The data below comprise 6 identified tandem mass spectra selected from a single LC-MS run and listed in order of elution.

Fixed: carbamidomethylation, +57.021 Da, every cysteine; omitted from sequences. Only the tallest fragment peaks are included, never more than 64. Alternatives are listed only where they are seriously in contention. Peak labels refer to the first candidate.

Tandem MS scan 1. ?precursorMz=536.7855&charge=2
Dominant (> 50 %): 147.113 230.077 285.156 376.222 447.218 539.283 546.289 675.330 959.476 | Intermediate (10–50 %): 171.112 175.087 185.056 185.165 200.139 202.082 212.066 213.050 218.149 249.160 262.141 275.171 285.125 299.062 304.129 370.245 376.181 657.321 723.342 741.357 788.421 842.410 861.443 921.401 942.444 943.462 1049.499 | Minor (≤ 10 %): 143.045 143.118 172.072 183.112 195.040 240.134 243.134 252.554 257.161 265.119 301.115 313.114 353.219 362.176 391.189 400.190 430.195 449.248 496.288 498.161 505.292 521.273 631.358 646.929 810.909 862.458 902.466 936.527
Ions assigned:
147.113  y1
262.141  y2
376.181  y3
447.218  y4
546.289  y5
675.330  y6
788.421  y7
902.466  y8
959.476  y9
171.112  b2
285.156  b3
430.195  y4-NH3
657.321  y6-H2O
942.444  y9-NH3
143.118  a2
257.161  a3
172.072  internal GN
202.082  internal ND-CO
230.077  internal ND
243.134  internal IE
301.115  internal AND
Proposed peptide: IGNIEVANDK [0.99]
Formula: C45H77N13O17 | Calculated monoisotopic mass: 1071.5560 Da | From protein: 2-dehydro-3-deoxyphosphooctonate aldolase (kdsA, P61653)

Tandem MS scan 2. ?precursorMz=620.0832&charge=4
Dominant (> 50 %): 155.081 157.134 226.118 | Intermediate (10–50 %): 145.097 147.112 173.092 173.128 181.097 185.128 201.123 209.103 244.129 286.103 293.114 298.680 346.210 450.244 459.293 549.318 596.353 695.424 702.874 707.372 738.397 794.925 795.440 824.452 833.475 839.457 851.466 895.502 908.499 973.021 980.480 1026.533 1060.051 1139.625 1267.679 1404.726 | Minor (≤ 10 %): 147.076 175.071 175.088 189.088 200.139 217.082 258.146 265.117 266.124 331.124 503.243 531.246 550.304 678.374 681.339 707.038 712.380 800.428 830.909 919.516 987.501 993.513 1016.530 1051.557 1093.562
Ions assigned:
147.112  y1
346.210  y3
459.293  y4
596.353  y5
298.680  y5++
695.424  y6
824.452  y7
895.502  y8
1026.533  y9
1139.625  y10
1267.679  y11
1404.726  y12
702.874  y12++
738.397  y13++
794.925  y14++
851.466  y15++
908.499  y16++
973.021  y17++
1016.530  y18++
1060.051  y19++
707.038  y19+++
173.092  b2
244.129  b3
258.146  y2-NH3
1051.557  y19-NH3++
155.081  b2-H2O
226.118  b3-H2O
145.097  a2
147.076  internal SS-CO
157.134  internal AL-CO
173.128  internal LS-CO
175.071  internal SS
185.128  internal AL
189.088  internal SE-CO
201.123  internal LS
209.103  internal AH
217.082  internal SE
266.124  internal HQ
331.124  internal SEN
450.244  internal LAHQ
707.372  y19+++ 13C
Proposed peptide: ATALSSENILAHQLMAEVHLAQK via the M+2 peak [0.99]
Formula: C107H179N31O34S | Calculated monoisotopic mass: 2474.2951 Da | From protein: Uncharacterized protein (Bd2490, Q6MKB5)

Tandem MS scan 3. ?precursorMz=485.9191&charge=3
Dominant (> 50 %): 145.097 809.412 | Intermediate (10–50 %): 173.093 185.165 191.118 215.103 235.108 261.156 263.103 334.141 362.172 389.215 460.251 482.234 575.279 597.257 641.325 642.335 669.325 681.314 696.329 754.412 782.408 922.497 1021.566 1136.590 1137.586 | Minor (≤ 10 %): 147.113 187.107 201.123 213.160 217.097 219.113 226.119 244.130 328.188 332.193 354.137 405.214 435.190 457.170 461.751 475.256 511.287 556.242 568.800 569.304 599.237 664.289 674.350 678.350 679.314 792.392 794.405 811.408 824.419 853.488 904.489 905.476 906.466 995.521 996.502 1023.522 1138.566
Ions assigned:
147.113  y1
261.156  y2
332.193  y3
389.215  y4
460.251  y5
597.257  y6
696.329  y7
809.412  y8
405.214  y8++
922.497  y9
461.751  y9++
1021.566  y10
511.287  y10++
1136.590  y11
568.800  y11++
642.335  y12++
173.093  b2
435.190  b4
996.502  b9
244.130  y2-NH3
792.392  y8-NH3
904.489  y9-H2O
905.476  y9-NH3
145.097  a2
185.165  internal VI-CO
187.107  internal DV-CO
191.118  internal AF-CO
213.160  internal VI
215.103  internal DV
219.113  internal AF
235.108  internal FD-CO
263.103  internal FD
328.188  internal DVI
334.141  internal AFD
362.172  internal FDV
475.256  internal FDVI
1137.586  y11 13C
Proposed peptide: TAFDVILVDAGANK with a sodium ion in place of a proton (+21.982 Da); the site is not settled [0.90]
From protein: Large ribosomal subunit protein bL12 (rplL, Q6MJ06)

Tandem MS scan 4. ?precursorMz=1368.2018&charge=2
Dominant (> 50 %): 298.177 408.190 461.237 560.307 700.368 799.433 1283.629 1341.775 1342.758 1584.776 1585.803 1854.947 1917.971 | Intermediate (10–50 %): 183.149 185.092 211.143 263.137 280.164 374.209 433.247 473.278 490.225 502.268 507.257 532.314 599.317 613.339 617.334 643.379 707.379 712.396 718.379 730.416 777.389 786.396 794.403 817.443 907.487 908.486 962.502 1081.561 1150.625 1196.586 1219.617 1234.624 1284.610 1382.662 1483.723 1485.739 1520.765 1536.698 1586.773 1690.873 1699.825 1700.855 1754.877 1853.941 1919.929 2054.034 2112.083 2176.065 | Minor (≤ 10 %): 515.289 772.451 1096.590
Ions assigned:
408.190  y3
507.257  y4
707.379  y6
794.403  y7
907.487  y8
1081.561  y10
1196.586  y11
1283.629  y12
1382.662  y13
1483.723  y14
1584.776  y15
1754.877  y17
1917.971  y18
185.092  b2
298.177  b3
461.237  b4
560.307  b5
617.334  b6
718.379  b7
817.443  b8
1150.625  b11
490.225  y4-NH3
643.379  y6-CH4SO
777.389  y7-NH3
1219.617  y12-CH4SO
1853.941  y18-CH4SO
280.164  b3-H2O
599.317  b6-H2O
700.368  b7-H2O
799.433  b8-H2O
962.502  b9-H2O
433.247  a4
532.314  a5
183.149  internal PI-CO
211.143  internal PI
263.137  internal YV
374.209  internal PIY
473.278  internal PIYV
908.486  y8 13C
1854.947  y18-CH4SO 13C
Proposed peptide: SPIYVGTVYGITTVSDSSISSLVNM[Oxidation]K via the M+1 peak [0.99]
Formula: C120H196N28O42S | Calculated monoisotopic mass: 2733.3783 Da | From protein: Prepilin-type N-terminal cleavage/methylation domain-containing protein (Bd2210, Q6ML13)

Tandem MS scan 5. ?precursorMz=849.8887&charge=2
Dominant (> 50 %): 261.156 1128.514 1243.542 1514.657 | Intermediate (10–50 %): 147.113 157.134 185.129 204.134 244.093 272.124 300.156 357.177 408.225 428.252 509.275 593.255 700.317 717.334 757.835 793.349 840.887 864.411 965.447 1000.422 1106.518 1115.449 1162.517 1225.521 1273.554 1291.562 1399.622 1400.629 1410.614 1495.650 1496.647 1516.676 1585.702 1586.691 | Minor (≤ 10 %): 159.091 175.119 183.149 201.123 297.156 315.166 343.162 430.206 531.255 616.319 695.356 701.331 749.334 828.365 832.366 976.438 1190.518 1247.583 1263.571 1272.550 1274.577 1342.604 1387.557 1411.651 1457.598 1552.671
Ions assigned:
147.113  y1
204.134  y2
261.156  y3
408.225  y4
509.275  y5
695.356  y6
1106.518  y9
1243.542  y10
1342.604  y11
1399.622  y12
700.317  y12++
1514.657  y13
757.835  y13++
1585.702  y14
793.349  y14++
185.129  b2
300.156  b3
357.177  b4
593.255  b6
1190.518  b10
1291.562  b11
1495.650  b13
1552.671  b14
1225.521  y10-H2O
1496.647  y13-H2O
1273.554  b11-H2O
157.134  a2
1162.517  a10
1263.571  a11
840.887  p-H2O++
244.093  internal ADG
272.124  internal DGV
343.162  internal ADGV
159.091  W immonium
1400.629  y12 13C
Proposed peptide: LADGVDYTFWTFGGK + a sodium ion in place of a proton (+21.982 Da) (site open) [0.90]

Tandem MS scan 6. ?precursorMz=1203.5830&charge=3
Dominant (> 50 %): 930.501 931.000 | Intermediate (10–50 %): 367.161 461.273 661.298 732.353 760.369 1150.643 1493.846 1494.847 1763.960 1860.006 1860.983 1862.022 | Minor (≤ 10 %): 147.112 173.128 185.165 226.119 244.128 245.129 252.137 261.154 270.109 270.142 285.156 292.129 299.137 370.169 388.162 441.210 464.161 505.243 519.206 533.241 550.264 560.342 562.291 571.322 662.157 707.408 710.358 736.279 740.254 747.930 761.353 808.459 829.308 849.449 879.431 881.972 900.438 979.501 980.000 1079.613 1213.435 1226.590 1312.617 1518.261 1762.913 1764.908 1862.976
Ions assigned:
147.112  y1
261.154  y2
461.273  y4
560.342  y5
707.408  y6
808.459  y7
1079.613  y10
1150.643  y11
1493.846  y14
1762.913  y17
881.972  y17++
1860.006  y18
930.501  y18++
464.161  b5
829.308  b8
244.128  y2-NH3
740.254  b7-H2O
252.137  internal PPG
270.109  internal PGD
285.156  internal QVG
299.137  internal PSN
367.161  internal PPGD
533.241  internal PSNAY
661.298  internal PSNAYQ
931.000  y18++ 13C
1494.847  y14 13C
Proposed peptide: MGGSMMYAPSNAYQVGTPPGDPFVAASLTFVSLNK via the M+3 peak [0.85]
Formula: C161H245N39O49S3 | Calculated monoisotopic mass: 3604.7040 Da | From protein: Prepilin-type N-terminal cleavage/methylation domain-containing protein (Bd2724, Q6MJP6)

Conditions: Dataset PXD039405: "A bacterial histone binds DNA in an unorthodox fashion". Cleaved with trypsin. Fragmented by HCD.